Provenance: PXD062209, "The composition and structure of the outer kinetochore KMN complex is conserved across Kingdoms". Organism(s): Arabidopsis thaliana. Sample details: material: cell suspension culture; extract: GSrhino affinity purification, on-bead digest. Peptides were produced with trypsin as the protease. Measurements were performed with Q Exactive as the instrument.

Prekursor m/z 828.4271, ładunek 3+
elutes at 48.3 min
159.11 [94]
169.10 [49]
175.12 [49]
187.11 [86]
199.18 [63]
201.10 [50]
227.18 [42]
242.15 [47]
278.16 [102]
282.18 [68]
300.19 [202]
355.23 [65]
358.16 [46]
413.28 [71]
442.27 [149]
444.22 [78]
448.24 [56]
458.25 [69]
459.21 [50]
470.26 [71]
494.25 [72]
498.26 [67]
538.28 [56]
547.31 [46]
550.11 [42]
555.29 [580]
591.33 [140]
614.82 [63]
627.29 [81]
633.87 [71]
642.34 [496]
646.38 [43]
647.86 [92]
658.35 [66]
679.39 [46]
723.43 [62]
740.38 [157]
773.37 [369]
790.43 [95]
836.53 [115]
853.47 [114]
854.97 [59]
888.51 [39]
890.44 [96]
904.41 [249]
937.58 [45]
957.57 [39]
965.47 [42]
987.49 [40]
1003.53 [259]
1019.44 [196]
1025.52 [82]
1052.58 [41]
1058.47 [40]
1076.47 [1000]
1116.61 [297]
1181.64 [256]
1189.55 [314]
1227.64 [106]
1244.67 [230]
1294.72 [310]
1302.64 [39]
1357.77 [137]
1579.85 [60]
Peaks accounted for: 175.12 y1, 458.25 y3, 278.16 y4(2+), 642.34 y5, 773.37 y6, 904.41 y7, 1019.44 y8, 1076.47 y9, 1189.55 y10, 1302.64 y11, 442.27 b4, 723.43 b7, 836.53 b8, 937.58 b9, 1052.58 b10, 1181.64 b11, 591.33 b11(2+), 1294.72 b12, 647.86 b12(2+), 1579.85 b15, 790.43 b15(2+), 538.28 y4-NH3, 169.10 internal-PA, 199.18 internal-LI-CO, 227.18 internal-LI, 282.18 internal-ALP, 358.16 internal-DEL, 459.21 internal-LTDE, 498.26 internal-PALTD
Top candidate: LKEALPALTDELIGDMMSPPWR, near certain, 99%
Mods: none
Formula: C111H179N27O33S2
Share of listed intensity explained: 56%
Bond coverage: 15 of 21
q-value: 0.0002
Protein: Cyanate hydratase (CYN, O22683)
Protein's organism: Arabidopsis thaliana
Observed mass: 2482.259 Da
Order taken from the database: L1-A4, L5-A7, P20-W21